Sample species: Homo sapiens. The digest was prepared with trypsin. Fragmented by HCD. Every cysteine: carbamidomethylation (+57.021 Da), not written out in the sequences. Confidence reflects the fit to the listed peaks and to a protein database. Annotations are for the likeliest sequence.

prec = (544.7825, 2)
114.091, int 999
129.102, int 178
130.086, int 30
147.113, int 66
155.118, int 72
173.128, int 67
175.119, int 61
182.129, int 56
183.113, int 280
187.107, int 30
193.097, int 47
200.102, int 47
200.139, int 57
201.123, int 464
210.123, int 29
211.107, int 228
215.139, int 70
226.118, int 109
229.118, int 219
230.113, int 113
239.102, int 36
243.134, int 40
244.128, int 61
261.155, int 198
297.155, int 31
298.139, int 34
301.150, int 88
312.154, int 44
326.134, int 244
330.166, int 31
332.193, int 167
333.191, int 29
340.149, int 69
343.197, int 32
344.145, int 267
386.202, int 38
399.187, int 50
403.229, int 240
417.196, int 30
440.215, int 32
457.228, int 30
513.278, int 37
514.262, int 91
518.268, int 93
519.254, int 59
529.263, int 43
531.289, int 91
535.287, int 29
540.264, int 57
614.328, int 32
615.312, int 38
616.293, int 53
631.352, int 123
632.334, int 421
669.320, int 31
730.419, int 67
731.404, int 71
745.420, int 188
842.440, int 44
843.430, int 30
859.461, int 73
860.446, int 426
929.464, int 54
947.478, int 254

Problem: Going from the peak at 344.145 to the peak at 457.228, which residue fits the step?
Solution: A residue mass of 113.084, that of leucine or isoleucine (L/I), matches the observed gap of 113.083.

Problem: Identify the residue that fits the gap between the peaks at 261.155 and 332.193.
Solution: The residue mass of alanine (A) is 71.037, which matches the gap of 71.038.

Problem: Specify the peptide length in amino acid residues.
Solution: It contains 10 residues.

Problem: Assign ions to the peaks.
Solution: 147.113 -> y1 +K, 261.155 -> y2 +N, 332.193 -> y3 +A, 403.229 -> y4 +A, 531.289 -> y5 +Q, 632.334 -> y6 +T, 745.420 -> y7 +L, 860.446 -> y8 +D, 947.478 -> y9 +S, 229.118 -> b2 +[Acetyl]-VS, 344.145 -> b3 +D, 457.228 -> b4 +L, 129.102 -> y1-H2O, 130.086 -> y1-NH3, 244.128 -> y2-NH3, 386.202 -> y4-NH3, 514.262 -> y5-NH3, 614.328 -> y6-H2O, 615.312 -> y6-NH3, 842.440 -> y8-H2O, 929.464 -> y9-H2O, 211.107 -> b2-H2O, 326.134 -> b3-H2O, 540.264 -> b5-H2O, 114.091 -> a1, 201.123 -> a2, 200.102 -> int QA, 215.139 -> int LT, 230.113 -> int TQ, 301.150 -> int TQA, 312.154 -> int DLT-H2O, 330.166 -> int DLT, 343.197 -> int LTQ, 417.196 -> int SDLT

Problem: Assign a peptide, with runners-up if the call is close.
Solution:
#1 [Acetyl]-VSDLTQAANK	0.99

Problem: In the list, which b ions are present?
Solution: b2, b3 and b4.